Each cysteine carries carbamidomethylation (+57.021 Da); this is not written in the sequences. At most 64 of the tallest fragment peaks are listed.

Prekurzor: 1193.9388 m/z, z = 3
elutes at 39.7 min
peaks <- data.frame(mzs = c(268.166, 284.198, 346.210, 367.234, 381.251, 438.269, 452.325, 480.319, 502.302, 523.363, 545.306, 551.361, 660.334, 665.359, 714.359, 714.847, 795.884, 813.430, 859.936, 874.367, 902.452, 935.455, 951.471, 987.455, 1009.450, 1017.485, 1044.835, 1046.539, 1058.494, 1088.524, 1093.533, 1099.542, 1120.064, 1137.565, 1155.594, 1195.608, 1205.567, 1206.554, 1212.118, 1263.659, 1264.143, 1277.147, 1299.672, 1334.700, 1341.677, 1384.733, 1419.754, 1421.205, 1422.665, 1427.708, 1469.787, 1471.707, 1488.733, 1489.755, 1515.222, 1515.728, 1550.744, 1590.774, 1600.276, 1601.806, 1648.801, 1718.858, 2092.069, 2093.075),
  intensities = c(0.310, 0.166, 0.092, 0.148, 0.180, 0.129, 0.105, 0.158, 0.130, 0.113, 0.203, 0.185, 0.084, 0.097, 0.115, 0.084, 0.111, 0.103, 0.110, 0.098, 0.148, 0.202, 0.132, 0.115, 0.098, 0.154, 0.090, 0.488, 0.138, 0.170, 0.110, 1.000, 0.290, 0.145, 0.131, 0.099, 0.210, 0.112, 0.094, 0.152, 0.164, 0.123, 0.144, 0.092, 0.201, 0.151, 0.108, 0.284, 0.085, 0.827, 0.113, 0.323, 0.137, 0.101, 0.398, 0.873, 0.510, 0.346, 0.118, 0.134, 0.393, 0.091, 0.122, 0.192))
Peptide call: LGLPVASTCEELAFPYLKYPELADELDQAAQK [99%]
Modified residues: only the fixed ones | Precursor mass error: +2.5 ppm | Explained intensity: 74% | Cleavages seen: 19 of 31 | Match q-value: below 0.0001 | From protein: Uncharacterized protein (MXAN_4674, Q1D3D3) | Precursor neutral mass: 3578.795 Da | Order not shown by the fragments: L1-L3, C9-E11, P15-L17, P20-L22, E25-L26, Q28-A29, A30-K32
Matched peaks: 268.166 int GLP, 284.198 b3, 346.210 y3, 367.234 int GLPV, 381.251 b4, 452.325 a5, 480.319 b5, 502.302 int PYLK, 523.363 a6, 545.306 y5, 551.361 b6, 660.334 y6, 714.359 y13++, 795.884 y14++, 859.936 y15++, 902.452 y8, 1017.485 y9, 1046.539 y18++, 1088.524 y10, 1099.542 y29+++, 1120.064 y19++, 1155.594 y20++, 1212.118 y21++, 1341.677 b13, 1421.205 y24++, 1427.708 y13, 1471.707 y25++, 1488.733 b14, 1515.222 y26++, 1515.728 y26++ 13C, 1550.744 y27++, 1590.774 y14, 1600.276 y28++, 1648.801 y29++, 1718.858 y15, 2092.069 y18, 2093.075 y18 13C

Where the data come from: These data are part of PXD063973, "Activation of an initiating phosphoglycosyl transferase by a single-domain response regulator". The sample was obtained from Myxococcus xanthus DK 1622. Recorded for this sample: strain: DK1622 background; material: cells. enzyme=trypsin. The instrument was Orbitrap Exploris 480, and the fragmentation method was HCD.